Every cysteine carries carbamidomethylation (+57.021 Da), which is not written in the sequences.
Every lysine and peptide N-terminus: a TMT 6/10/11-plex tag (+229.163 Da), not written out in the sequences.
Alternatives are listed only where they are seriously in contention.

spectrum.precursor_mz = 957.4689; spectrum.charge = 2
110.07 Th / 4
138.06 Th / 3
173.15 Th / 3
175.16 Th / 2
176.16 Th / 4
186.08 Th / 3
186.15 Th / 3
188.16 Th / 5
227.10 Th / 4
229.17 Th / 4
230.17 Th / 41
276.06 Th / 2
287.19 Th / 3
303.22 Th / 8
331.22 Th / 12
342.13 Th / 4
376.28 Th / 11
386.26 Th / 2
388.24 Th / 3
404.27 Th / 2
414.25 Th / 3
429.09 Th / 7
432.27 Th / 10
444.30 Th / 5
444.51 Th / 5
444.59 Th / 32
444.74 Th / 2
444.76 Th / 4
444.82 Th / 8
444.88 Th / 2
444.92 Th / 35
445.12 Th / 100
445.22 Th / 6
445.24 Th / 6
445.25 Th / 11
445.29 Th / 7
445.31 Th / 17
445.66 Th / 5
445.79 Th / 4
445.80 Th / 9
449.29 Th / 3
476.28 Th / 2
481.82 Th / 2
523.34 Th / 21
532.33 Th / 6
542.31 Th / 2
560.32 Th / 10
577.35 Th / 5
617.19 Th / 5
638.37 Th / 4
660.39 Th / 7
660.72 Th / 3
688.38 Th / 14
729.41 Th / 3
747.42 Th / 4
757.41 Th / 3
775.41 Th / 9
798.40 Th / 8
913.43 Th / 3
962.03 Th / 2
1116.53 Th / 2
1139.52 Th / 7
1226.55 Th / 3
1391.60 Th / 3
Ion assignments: 376.28 = y1 +K, 523.34 = y2 +F, 638.37 = y3 +D, 798.40 = y4 +C, 913.43 = y5 +D, 1139.52 = y7 +PE, 1226.55 = y8 +S, 331.22 = b1 +T, 432.27 = b2 +T, 560.32 = b3 +Q, 688.38 = b4 +Q, 775.41 = b5 +S, 1116.53 = b8 +PED, 1391.60 = b10 +CD, 414.25 = b2-H2O, 542.31 = b3-H2O, 757.41 = b5-H2O, 303.22 = a1, 404.27 = a2, 532.33 = a3, 660.39 = a4, 747.42 = a5, 342.13 = internal-PED, 617.19 = internal-PEDCD, 230.17 = cleaved tag
Suggested sequence: TTQQSPEDCDFK
ID confidence: almost certain, 99%
Alternative assignments: nothing close
Modified residues: only the fixed ones
Formula: C75[13C]8H130N18[15N]2O29S
Share of listed intensity explained: 37%
Bond coverage: 10 of 11
Protein match: Cathelicidin antimicrobial peptide (CAMP, P49913)
Protein positions: 89-100
Protein's organism: Homo sapiens
Precursor neutral mass: 1912.923 Da
Order taken from the database: P6-E7

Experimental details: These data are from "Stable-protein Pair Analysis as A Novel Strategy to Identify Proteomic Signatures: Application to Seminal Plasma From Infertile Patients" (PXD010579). Sample from Homo sapiens. Cell-free seminal plasma; reduction with TCEP, alkylation with IAA, acetone precipitation, trypsin digestion; TMT 10-plex labelling, C18 clean-up; nano-LC C18 320 min gradient on LTQ-Orbitrap Velos, positive mode, top-50 HCD MS2. Sample conditions: material: seminal plasma. Proteolytic enzyme: trypsin. Fragment spectra were generated by HCD and measured on LTQ Orbitrap Velos.